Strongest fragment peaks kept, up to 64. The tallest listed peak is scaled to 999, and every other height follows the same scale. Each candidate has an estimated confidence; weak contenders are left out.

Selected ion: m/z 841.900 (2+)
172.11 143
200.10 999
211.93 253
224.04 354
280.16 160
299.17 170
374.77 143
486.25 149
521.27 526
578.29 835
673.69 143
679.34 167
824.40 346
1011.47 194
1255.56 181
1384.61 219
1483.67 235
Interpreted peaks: {"172.11": "a2", "200.10": "b2", "299.17": "b3", "1011.47": "y8", "1255.56": "y10", "1384.61": "y11", "1483.67": "y12"}
Proposed sequence: AQVEE[Methyl]TTSEFDREK [unlikely]
Measured neutral mass: 1681.785 Da

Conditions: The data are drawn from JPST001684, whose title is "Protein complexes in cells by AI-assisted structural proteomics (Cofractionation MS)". This one is from Bacillus subtilis subsp. subtilis str. 168. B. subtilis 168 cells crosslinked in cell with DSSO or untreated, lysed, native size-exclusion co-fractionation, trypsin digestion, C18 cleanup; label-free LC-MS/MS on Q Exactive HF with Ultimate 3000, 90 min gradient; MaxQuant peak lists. Experimental condition: strain: 168. The proteins underwent trypsin digestion.